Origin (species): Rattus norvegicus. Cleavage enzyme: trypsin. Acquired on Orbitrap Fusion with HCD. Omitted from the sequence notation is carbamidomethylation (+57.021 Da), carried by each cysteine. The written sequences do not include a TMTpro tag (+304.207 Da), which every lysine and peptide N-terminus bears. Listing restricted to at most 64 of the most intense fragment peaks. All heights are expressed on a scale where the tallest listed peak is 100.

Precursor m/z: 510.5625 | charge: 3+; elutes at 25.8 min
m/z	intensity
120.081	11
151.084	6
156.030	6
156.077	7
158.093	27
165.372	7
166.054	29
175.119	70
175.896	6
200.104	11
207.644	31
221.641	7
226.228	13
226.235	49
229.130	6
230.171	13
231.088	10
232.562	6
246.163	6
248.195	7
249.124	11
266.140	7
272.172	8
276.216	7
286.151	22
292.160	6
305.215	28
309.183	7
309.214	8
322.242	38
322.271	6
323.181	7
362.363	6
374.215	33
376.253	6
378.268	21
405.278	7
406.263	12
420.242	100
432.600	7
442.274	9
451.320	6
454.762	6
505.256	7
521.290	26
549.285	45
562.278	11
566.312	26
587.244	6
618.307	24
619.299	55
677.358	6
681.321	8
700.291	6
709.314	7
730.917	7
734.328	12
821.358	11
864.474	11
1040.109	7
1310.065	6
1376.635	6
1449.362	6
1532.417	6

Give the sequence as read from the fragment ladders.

The precursor, m/z 510.5625 with charge state 3+, has neutral mass 1528.666 Da.

The y ladder begins at 19.018 (water plus a proton) and is read from the C-terminus:
y1 175.119: +156.101 = R
y3 374.215: +199.096 = a gap that could be A + Q
y4 505.256: +131.041 = M
y5 562.278: +57.022 = G
y6 619.299: +57.021 = G
y7 734.328: +115.029 = D
y8 821.358: +87.030 = S
MH+ exceeds the last y ion by 708.31, corresponding to residues not identified by this step

b fragments, read from the N-terminus, starting with one proton (1.007):
b1 420.242: +419.235 = D with the terminal +304.21
b2 549.285: +129.043 = E
b3 709.314: +160.029 = C(+57.02)

Combined: DECSDGGM<199.096>R. These steps give only the mass of each gap.

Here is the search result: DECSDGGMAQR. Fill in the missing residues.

The gap of 199.096 is AQ, calculated 199.096.
The whole peptide comes to 1528.657 Da, against 1528.666 measured.

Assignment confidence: 0.99
Explained peaks:
ion	m/z
y1-NH3	158.093
y1	175.119
int AQ	200.104
y2-NH3	286.151
intact tag	305.215
y3	374.215
b1	420.242
y4	505.256
a2	521.290
b2	549.285
y5	562.278
y6	619.299
a3	681.321
b3	709.314
y7	734.328
y8	821.358